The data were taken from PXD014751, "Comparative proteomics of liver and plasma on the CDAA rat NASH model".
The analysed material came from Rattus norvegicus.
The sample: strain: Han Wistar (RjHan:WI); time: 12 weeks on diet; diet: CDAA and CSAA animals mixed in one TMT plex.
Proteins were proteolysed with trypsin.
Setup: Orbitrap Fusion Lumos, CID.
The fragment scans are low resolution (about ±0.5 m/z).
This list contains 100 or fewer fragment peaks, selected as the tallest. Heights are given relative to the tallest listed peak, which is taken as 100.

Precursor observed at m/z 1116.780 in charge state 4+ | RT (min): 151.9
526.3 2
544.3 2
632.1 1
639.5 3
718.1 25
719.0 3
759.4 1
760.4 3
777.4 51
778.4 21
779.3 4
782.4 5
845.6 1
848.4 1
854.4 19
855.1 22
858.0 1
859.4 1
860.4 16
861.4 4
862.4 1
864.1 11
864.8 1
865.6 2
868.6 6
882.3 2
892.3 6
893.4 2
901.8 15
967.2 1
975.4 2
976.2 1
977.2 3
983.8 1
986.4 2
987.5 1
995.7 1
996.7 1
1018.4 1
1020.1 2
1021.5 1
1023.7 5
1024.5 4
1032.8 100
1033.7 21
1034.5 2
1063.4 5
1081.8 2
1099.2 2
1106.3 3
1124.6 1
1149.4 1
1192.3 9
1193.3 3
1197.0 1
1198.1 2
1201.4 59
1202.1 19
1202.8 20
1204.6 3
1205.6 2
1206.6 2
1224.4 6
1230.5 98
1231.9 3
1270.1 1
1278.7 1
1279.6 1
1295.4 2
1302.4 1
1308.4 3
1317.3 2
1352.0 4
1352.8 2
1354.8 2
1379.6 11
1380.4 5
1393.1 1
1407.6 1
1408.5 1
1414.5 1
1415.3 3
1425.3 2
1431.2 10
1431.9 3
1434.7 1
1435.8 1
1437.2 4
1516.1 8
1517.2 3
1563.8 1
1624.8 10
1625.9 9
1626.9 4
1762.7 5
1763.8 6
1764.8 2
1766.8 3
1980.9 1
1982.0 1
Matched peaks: y6 = 777.4 | y7 +D = 892.3 | y14 = 1762.7 | y18^2 = 1201.4 | y21^2 +LQD = 1379.6 | b6 = 860.4 | b11^2 = 718.1 | b14^2 +GTD = 854.4 | b17^2 +LQD = 1032.8 | b20^2 +PAK(tmt) = 1295.4 | b20^3 = 864.1 | b21^2 +I = 1352.0 | b21^3 = 901.8 | y6-17 = 760.4 | y18-18^2 = 1192.3 | b3-18 = 526.3 | y6 isotope = 778.4 | b6 isotope = 861.4 | y7 isotope = 893.4 | y14 isotope = 1763.8
What it could be:
1) (tmt)-GQENSDFVRGDGTDLQDPAK(tmt)IPEEEEQEDPYLNDR: almost certain, 99%
Modifications: a TMT 6/10/11-plex tag on the N-terminus and a TMT 6/10/11-plex tag on K20
Elemental formula: C183[13C]8H293N49[15N]2O72
Intensity explained: 50%
Cleavages seen: 8 of 34
Source protein: Fibulin-1 (Fbln1, D3ZQ25)
Observed mass: 4463.091 Da
Stretches of unproven order: G1-D6, F7-D11, G12-D14, L15-D17, P18-K20, P22-E28, P30-R35